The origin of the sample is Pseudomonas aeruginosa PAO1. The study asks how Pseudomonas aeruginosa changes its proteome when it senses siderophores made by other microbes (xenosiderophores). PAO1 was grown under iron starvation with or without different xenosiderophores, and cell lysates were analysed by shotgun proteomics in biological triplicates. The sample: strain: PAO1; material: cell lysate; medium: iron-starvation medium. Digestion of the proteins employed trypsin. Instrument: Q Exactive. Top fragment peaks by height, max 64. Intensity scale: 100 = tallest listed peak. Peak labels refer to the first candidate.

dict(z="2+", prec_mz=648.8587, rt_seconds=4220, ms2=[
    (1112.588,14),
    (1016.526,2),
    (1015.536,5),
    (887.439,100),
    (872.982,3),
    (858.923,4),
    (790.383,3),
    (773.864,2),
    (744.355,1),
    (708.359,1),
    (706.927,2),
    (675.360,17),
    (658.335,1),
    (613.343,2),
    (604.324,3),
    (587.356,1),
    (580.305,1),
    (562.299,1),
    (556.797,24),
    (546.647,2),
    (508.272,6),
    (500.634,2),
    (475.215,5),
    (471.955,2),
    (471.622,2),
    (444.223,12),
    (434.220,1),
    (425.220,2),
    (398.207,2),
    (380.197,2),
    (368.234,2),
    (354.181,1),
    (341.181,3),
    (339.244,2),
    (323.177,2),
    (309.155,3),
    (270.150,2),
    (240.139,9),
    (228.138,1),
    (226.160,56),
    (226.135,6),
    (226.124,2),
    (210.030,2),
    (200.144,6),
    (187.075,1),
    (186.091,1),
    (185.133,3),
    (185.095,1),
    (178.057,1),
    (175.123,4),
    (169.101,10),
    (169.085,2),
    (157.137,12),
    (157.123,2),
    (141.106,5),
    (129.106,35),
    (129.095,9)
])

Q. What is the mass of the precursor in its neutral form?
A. M = (m/z − 1.00728) × 2 = 1295.703 Da.

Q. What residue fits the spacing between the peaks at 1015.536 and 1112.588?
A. A gap of 97.052 fits proline (P), residue mass 97.053.

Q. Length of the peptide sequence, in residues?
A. The peptide is 12 residues long.

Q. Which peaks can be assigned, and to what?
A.
434.220 → y3
604.324 → y5
675.360 → y6
790.383 → y7
887.439 → y8
444.223 → y8++
1015.536 → y9
508.272 → y9++
1112.588 → y10
556.797 → y10++
613.343 → y11++
658.335 → y6-NH3
341.181 → int. KPD

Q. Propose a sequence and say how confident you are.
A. ALPKPDAGLMQR (very strong)

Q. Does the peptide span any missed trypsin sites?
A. Zero missed sites.

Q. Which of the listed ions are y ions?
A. y3, y5, y6, y7, y8, y9, y10 and y11.

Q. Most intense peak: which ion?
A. mz=887.439; ion=y8; description=the last 8 residues (PDAGLMQR), charge 1+

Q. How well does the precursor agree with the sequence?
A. Error +0.7 ppm vs. calculated m/z 648.8583.